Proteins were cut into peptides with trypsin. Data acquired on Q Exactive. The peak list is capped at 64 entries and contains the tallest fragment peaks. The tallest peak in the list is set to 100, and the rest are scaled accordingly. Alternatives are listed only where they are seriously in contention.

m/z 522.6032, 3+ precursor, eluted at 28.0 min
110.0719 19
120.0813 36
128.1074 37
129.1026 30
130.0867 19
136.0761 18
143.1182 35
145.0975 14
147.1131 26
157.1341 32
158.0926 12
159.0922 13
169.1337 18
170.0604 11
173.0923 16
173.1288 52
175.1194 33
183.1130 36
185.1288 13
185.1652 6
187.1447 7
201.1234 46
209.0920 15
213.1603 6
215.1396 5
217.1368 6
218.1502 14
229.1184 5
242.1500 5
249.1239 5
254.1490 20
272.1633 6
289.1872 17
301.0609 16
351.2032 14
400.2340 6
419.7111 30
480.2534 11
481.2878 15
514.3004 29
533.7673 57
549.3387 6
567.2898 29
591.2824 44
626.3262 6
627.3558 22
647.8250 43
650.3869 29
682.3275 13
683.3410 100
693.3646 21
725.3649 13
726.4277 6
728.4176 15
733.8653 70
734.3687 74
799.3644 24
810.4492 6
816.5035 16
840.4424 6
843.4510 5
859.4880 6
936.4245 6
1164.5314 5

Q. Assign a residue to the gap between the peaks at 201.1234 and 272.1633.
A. Spacing 71.0399 -> alanine (A), residue mass 71.0371.

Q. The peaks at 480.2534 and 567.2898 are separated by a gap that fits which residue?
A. The residue matching the gap of 87.0364 is serine (S), residue mass 87.0320.

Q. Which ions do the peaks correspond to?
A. 120.08 = imm F; 145.10 = internal TA-CO; 157.13 = internal AI-CO; 158.09 = y1-NH3; 173.09 = internal TA; 173.13 = a2; 175.12 = y1; 183.11 = b2-H2O; 185.13 = internal AI; 201.12 = b2; 229.12 = internal ID; 249.12 = internal FT; 254.15 = b3-H2O; 272.16 = b3; 419.71 = y7^2; 480.25 = y4; 533.77 = y9^2; 567.29 = y5; 591.28 = y10^2; 647.83 = y11^2; 683.34 = y12^2; 733.87 = y13^2; 734.37 = y13^2 iso1; 936.42 = y8-NH3; 1164.53 = y10-NH3

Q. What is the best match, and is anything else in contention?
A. VTAIDLDRDSFTGR
Posterior probability: 99%

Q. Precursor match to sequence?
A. +2.1 ppm, based on a calculated m/z of 522.6021.

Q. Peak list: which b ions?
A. b2 and b3.